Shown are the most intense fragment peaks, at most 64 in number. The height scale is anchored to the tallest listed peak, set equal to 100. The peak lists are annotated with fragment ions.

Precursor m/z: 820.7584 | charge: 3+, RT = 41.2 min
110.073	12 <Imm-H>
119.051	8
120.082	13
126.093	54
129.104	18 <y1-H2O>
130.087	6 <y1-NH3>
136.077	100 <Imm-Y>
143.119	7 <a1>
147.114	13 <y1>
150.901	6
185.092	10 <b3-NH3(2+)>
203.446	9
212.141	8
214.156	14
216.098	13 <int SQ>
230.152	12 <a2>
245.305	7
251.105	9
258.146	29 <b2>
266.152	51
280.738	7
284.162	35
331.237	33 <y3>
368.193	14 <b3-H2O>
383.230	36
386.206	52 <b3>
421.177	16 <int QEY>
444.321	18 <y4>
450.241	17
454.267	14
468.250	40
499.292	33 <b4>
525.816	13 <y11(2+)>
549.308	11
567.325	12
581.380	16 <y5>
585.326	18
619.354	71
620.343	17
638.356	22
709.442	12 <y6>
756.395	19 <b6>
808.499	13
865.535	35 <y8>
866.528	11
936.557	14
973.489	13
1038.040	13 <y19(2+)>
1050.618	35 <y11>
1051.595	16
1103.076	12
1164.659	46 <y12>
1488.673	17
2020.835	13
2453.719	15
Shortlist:
1. [+42.0106]-KSQIQEYVDYNGGAGVQHIALK: confident, 98%
Mods: acetylation on the N-terminus
Precursor error: +3.6 ppm
Cleavages seen: 12 of 21

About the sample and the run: The sample analysed here came from Homo sapiens. The protease used was trypsin. The experiment used HCD for fragmentation.